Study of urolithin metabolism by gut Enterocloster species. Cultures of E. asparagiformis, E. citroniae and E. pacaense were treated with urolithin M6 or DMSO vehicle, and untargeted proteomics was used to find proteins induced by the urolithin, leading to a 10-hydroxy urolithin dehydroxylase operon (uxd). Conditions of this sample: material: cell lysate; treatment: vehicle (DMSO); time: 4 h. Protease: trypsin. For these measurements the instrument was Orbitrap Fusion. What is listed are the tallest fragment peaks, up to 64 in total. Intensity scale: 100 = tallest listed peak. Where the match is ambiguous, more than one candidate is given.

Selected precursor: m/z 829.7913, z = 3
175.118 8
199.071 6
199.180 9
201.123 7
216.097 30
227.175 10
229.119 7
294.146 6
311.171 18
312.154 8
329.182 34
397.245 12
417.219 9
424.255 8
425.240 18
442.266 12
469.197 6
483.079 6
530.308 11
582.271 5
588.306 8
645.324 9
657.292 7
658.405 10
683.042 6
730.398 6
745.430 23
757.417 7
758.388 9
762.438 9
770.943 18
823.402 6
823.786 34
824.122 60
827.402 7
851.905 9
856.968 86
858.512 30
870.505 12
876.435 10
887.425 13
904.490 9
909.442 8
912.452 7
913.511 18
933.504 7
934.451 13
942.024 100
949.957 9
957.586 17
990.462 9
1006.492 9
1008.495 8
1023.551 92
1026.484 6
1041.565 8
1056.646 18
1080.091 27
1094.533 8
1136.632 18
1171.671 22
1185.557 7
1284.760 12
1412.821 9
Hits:
* QSLLYGIGDQQLDVVLSKLQNR (confidence 99%)
Chemical formula: C109H183N31O35; Theoretical neutral mass: 2486.3493 Da; Precursor mass error: +1.1 ppm; Intensity explained: 79%; Bond coverage: 18 of 21; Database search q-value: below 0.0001; From protein: Putative translation elongation factor G (CLOSTASPAR_05682, C0D8T3); Observed mass: 2486.352 Da; Order not fixed by the main ion series: Q1-S2, G8-D9, Q20-N21
Annotated peaks: 175.12 (y1 +R), 417.22 (y3 +QN), 530.31 (y4 +L), 658.41 (y5 +K), 745.43 (y6 +S), 858.51 (y7 +L), 957.59 (y8 +V), 1056.65 (y9 +V), 1171.67 (y10 +D), 1284.76 (y11 +L), 1412.82 (y12 +Q), 770.94 (y13^2+ +Q), 856.97 (y15^2+ +GD), 913.51 (y16^2+ +I), 942.02 (y17^2+ +G), 1023.55 (y18^2+ +Y), 1080.09 (y19^2+ +L), 1136.63 (y20^2+ +L), 216.10 (b2 +QS), 329.18 (b3 +L), 442.27 (b4 +L), 762.44 (y13-NH3^2+), 933.50 (y17-NH3^2+), 199.07 (b2-NH3), 311.17 (b3-H2O), 312.15 (b3-NH3), 424.26 (b4-H2O), 425.24 (b4-NH3), 588.31 (b5-NH3), 645.32 (b6-NH3), 757.42 (b7-H2O), 823.79 (precursor-H2O^3+), 824.12 (precursor-NH3^3+), 199.18 (int. LL-CO), 201.12 (int. SL), 227.18 (int. LL), 229.12 (int. LD)